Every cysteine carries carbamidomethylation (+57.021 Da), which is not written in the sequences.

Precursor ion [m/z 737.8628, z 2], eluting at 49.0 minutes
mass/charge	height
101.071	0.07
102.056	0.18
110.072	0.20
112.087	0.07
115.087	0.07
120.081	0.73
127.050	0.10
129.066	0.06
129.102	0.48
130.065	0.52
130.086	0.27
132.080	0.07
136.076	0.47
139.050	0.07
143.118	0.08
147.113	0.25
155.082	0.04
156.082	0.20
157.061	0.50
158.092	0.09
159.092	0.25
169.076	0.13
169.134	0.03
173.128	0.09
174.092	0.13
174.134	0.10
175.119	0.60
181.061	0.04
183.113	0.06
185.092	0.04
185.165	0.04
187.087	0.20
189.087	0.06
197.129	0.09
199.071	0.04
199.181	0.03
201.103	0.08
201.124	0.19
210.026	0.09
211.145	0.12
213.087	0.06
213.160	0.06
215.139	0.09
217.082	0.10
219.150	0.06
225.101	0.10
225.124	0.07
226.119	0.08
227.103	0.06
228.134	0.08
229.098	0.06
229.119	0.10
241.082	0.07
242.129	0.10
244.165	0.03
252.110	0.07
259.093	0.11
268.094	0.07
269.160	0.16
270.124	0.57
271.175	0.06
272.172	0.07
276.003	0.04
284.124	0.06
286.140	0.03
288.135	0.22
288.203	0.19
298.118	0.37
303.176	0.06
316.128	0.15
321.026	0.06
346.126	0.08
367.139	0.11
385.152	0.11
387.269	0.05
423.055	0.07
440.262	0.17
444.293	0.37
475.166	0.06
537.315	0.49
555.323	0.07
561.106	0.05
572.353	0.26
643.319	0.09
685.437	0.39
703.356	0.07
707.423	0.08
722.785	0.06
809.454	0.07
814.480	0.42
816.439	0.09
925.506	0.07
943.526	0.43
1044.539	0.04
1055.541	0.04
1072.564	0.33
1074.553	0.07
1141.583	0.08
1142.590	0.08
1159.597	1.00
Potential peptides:
- (ac)-SWSEEELQGVLR [0.99]
Modifications: acetylation on the N-terminus
Calculated monoisotopic mass: 1473.7100 Da
Mass error: +0.7 ppm
Species: Homo sapiens
Ion assignments:
y10 1159.597
y1 175.119
y8 943.526
y7 814.480
y6 685.437
b2-H2O 298.118
y4 444.293
y9 1072.564
y5 572.353
imm. W 159.092
a2 288.135
y2 288.203
a1 102.056
b2 316.128
b3-H2O 385.152
y1-NH3 158.092
y10-H2O M+1 1142.590
y10-H2O 1141.583
internal-SEE 346.126
y5-NH3 555.323
y8-H2O 925.506
imm. Q 101.071
imm. R-NH3 112.087
y2-NH3 271.175
internal-SEEE 475.166
y3 387.269
y9-NH3 1055.541

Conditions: The sample is from Homo sapiens. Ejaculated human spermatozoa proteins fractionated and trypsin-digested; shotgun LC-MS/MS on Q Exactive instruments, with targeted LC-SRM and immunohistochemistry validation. The sample: material: ejaculated spermatozoa. The digestion used trypsin. The technique used to fragment the peptides was HCD.